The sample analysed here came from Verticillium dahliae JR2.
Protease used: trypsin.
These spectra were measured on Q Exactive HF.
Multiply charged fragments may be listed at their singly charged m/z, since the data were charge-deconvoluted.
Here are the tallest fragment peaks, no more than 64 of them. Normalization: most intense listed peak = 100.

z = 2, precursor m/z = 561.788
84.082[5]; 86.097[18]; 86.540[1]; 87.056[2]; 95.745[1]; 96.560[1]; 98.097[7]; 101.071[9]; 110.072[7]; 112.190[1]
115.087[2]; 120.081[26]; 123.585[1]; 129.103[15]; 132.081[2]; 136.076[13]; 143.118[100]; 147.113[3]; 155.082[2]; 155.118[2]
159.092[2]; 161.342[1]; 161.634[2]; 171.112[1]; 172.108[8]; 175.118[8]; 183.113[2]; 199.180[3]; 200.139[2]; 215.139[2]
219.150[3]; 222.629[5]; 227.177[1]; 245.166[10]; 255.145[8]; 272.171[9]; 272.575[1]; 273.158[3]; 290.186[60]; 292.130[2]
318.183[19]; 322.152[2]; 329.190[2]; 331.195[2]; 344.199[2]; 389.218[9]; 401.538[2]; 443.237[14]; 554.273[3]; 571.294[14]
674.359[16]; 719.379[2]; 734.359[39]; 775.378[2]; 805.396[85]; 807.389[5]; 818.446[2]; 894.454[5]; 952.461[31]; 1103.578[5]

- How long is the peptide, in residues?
  Length: 9 residues.

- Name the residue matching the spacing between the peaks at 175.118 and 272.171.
  The residue matching the gap of 97.053 is proline (P), residue mass 97.053.

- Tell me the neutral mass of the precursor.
  By the relation M = (m/z − 1.00728) × 2, M is 1121.561 Da.

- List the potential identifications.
  (+57.02)-LFAYQGNPR [probable, 85%]

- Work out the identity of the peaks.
  175.118 (y1); 272.171 (y2); 443.237 (y4); 571.294 (y5); 734.359 (y6); 805.396 (y7); 952.461 (y8); 171.112 (b1); 318.183 (b2); 389.218 (b3); 255.145 (y2-NH3); 554.273 (y5-NH3); 143.118 (a1); 290.186 (a2); 292.130 (int. YQ); 86.097 (immonium L/I); 87.056 (immonium N); 101.071 (immonium Q); 120.081 (immonium F); 136.076 (immonium Y)

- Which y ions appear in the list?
  y1, y2, y4, y5, y6, y7 and y8.

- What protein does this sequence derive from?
  Elongation factor 1-gamma (BJF96_g5925, A0A2J8CL00), residues 6 to 14.

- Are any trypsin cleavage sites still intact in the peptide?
  Zero missed sites.

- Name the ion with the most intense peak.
  At m/z 143.118: a1, corresponding to the first residue (L), charge 1+, minus CO.